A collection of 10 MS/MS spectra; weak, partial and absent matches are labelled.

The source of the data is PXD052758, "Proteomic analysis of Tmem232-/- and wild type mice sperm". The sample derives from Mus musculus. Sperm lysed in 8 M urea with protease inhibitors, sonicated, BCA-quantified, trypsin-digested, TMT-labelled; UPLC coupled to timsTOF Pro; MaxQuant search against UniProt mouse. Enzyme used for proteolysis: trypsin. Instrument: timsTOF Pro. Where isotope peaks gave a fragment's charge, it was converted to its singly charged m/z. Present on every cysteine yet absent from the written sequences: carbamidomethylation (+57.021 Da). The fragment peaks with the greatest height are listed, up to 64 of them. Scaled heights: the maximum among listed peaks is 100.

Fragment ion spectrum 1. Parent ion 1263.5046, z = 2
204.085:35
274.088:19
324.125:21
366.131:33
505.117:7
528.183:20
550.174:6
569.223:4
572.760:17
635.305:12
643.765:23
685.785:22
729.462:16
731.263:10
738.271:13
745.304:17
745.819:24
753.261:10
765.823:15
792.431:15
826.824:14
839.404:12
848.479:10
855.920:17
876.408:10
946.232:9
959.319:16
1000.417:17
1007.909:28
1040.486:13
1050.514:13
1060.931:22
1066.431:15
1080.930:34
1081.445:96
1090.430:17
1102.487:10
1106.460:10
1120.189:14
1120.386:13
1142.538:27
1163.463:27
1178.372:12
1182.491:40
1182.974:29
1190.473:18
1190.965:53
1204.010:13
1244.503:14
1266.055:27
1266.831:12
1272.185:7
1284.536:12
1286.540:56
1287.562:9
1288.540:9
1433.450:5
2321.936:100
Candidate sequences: unknown
Precursor neutral mass: 2524.995 Da

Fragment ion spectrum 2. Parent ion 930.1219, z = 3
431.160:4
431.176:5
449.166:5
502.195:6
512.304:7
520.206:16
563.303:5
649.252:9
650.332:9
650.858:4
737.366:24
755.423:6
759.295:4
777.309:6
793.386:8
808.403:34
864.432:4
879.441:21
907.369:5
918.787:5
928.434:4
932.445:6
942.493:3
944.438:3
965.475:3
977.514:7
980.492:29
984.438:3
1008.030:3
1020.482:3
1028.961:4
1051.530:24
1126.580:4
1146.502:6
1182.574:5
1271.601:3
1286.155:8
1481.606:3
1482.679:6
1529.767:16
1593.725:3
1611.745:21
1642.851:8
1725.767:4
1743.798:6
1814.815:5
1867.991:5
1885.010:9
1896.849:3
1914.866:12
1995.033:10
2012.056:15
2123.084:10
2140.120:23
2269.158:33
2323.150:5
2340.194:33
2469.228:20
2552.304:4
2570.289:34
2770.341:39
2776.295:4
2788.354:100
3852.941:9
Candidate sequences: unknown
Precursor neutral mass: 2787.344 Da

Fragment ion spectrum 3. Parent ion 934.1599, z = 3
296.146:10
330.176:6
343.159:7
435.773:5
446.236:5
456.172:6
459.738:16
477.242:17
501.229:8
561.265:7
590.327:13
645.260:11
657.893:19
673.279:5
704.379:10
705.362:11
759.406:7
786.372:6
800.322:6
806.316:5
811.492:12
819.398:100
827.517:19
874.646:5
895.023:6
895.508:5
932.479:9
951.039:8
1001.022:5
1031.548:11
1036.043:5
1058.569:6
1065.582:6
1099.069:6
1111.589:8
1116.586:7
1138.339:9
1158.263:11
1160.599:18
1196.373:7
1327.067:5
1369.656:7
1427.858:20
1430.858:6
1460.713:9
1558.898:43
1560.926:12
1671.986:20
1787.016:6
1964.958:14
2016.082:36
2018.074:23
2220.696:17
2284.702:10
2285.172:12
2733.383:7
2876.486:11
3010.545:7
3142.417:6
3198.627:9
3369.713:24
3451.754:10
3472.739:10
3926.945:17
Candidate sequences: no confident match
Precursor neutral mass: 2799.458 Da

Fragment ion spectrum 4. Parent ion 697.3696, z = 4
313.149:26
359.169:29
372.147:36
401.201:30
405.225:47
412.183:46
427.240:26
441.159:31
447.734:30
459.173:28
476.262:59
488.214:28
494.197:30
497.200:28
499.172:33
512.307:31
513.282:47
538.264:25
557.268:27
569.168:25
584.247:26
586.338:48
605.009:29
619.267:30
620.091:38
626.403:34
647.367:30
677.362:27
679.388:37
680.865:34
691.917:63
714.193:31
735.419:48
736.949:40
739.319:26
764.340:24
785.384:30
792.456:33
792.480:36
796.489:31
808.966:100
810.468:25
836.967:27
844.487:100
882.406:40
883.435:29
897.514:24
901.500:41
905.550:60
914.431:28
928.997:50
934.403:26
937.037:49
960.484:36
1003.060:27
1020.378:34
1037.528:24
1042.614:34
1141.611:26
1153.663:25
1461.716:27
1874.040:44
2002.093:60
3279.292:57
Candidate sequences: unassigned
Precursor neutral mass: 2785.449 Da

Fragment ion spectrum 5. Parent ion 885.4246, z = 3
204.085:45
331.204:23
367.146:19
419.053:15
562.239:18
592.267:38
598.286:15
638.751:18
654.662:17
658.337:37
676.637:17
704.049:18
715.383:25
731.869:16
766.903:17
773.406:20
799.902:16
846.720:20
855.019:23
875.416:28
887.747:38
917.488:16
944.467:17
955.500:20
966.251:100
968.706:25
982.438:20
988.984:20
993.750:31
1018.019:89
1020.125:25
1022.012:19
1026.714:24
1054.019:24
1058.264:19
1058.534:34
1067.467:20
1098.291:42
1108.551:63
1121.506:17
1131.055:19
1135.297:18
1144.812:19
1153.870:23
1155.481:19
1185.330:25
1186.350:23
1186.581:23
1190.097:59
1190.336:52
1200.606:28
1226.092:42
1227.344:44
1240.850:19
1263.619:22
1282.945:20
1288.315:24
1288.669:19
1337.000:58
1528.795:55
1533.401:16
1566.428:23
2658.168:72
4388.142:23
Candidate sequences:
  VMQKNGDHCLLYHRDYISGYGK | uncertain, 55%
Precursor neutral mass: 2653.252 Da
Identified fragments:
204.085:45 <none>
331.204:23 <none>
367.146:19 <none>
419.053:15 <none>
562.239:18 <none>
592.267:38 <b10^2>
598.286:15 <y10^2>
638.751:18 <none>
654.662:17 <none>
658.337:37 <b6>
676.637:17 <none>
704.049:18 <none>
715.383:25 <none>
731.869:16 <none>
766.903:17 <none>
773.406:20 <none>
799.902:16 <none>
846.720:20 <none>
855.019:23 <none>
875.416:28 <none>
887.747:38 <none>
917.488:16 <none>
944.467:17 <none>
955.500:20 <none>
966.251:100 <none>
968.706:25 <none>
982.438:20 <none>
988.984:20 <none>
993.750:31 <none>
1018.019:89 <none>
1020.125:25 <none>
1022.012:19 <none>
1026.714:24 <none>
1054.019:24 <none>
1058.264:19 <none>
1058.534:34 <y9>
1067.467:20 <none>
1098.291:42 <none>
1108.551:63 <none>
1121.506:17 <none>
1131.055:19 <none>
1135.297:18 <none>
1144.812:19 <none>
1153.870:23 <none>
1155.481:19 <none>
1185.330:25 <none>
1186.350:23 <none>
1186.581:23 <none>
1190.097:59 <none>
1190.336:52 <none>
1200.606:28 <none>
1226.092:42 <b20^2>
1227.344:44 <none>
1240.850:19 <none>
1263.619:22 <none>
1282.945:20 <none>
1288.315:24 <none>
1288.669:19 <none>
1337.000:58 <none>
1528.795:55 <none>
1533.401:16 <none>
1566.428:23 <none>
2658.168:72 <none>
4388.142:23 <none>

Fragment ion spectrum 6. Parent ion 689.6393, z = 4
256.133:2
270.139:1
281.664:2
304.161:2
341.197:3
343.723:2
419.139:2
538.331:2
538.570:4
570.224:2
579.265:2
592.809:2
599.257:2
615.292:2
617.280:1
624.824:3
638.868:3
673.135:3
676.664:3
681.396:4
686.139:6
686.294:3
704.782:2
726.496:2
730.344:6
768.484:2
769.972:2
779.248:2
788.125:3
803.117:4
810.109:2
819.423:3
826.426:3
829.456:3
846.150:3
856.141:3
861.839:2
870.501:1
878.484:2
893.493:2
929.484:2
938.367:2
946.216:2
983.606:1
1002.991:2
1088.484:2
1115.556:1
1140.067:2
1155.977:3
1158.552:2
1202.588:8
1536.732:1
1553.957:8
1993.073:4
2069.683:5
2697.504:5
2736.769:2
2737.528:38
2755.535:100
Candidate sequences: none found
Precursor neutral mass: 2754.528 Da

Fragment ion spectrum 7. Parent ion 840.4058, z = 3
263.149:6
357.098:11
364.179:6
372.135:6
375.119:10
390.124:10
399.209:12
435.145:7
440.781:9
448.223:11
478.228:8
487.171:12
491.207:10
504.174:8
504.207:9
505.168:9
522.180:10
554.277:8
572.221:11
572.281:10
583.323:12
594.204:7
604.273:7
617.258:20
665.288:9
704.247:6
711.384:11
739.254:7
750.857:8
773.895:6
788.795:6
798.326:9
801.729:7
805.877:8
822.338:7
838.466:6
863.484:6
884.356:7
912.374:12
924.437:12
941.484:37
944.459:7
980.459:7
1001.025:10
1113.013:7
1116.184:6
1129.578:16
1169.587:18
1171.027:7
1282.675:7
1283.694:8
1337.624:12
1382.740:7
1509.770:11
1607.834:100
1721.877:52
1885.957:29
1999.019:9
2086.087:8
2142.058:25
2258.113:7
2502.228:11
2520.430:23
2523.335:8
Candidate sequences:
  DNAKNSLYLQMSTVRSEDTALY | uncertain, 45%
Precursor neutral mass: 2518.196 Da
Identified fragments:
263.149:6 <none>
357.098:11 <none>
364.179:6 <none>
372.135:6 <none>
375.119:10 <none>
390.124:10 <none>
399.209:12 <none>
435.145:7 <none>
440.781:9 <none>
448.223:11 <none>
478.228:8 <none>
487.171:12 <none>
491.207:10 <none>
504.174:8 <none>
504.207:9 <none>
505.168:9 <none>
522.180:10 <none>
554.277:8 <none>
572.221:11 <none>
572.281:10 <none>
583.323:12 <none>
594.204:7 <none>
604.273:7 <none>
617.258:20 <none>
665.288:9 <none>
704.247:6 <none>
711.384:11 <none>
739.254:7 <none>
750.857:8 <y13^2>
773.895:6 <none>
788.795:6 <none>
798.326:9 <none>
801.729:7 <none>
805.877:8 <none>
822.338:7 <none>
838.466:6 <none>
863.484:6 <none>
884.356:7 <none>
912.374:12 <none>
924.437:12 <none>
941.484:37 <none>
944.459:7 <none>
980.459:7 <y17-NH3^2>
1001.025:10 <none>
1113.013:7 <b20^2>
1116.184:6 <none>
1129.578:16 <b10-H2O>
1169.587:18 <b21^2>
1171.027:7 <none>
1282.675:7 <none>
1283.694:8 <none>
1337.624:12 <none>
1382.740:7 <none>
1509.770:11 <none>
1607.834:100 <none>
1721.877:52 <b15>
1885.957:29 <none>
1999.019:9 <none>
2086.087:8 <none>
2142.058:25 <none>
2258.113:7 <none>
2502.228:11 <none>
2520.430:23 <none>
2523.335:8 <none>

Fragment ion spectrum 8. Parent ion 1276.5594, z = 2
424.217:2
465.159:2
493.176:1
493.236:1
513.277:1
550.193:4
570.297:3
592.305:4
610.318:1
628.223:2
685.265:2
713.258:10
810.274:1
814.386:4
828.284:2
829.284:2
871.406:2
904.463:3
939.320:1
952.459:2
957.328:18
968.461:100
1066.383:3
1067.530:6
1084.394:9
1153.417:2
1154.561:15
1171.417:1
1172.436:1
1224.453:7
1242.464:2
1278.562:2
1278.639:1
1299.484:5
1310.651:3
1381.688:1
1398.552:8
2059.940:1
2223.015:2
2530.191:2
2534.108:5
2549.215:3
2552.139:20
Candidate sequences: no confident match
Precursor neutral mass: 2551.104 Da

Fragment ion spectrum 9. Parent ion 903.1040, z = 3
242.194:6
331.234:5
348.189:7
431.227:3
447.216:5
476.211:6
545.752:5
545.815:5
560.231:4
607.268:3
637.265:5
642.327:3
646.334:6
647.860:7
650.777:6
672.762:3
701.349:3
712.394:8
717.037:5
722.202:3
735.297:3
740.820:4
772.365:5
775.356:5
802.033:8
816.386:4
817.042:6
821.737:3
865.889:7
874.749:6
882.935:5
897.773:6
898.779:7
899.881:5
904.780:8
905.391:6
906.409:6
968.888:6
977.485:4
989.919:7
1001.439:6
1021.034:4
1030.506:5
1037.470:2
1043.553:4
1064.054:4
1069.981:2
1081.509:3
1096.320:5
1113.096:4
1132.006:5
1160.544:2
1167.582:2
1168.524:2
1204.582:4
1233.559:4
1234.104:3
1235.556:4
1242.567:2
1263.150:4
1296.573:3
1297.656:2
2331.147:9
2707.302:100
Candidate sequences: no reliable match
Precursor neutral mass: 2706.290 Da

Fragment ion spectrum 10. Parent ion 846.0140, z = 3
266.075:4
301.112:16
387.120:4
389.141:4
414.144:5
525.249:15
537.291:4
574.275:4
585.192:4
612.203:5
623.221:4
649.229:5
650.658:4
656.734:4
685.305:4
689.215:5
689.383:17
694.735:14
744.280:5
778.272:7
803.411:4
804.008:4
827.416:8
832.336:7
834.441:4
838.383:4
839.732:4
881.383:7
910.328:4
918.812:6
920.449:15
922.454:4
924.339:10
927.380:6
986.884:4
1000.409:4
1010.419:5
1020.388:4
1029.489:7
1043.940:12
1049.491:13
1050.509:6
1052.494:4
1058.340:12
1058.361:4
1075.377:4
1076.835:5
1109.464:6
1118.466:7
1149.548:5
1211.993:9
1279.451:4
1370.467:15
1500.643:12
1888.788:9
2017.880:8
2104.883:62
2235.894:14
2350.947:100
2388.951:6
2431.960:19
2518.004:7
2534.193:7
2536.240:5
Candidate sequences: no peptide assigned
Precursor neutral mass: 2535.020 Da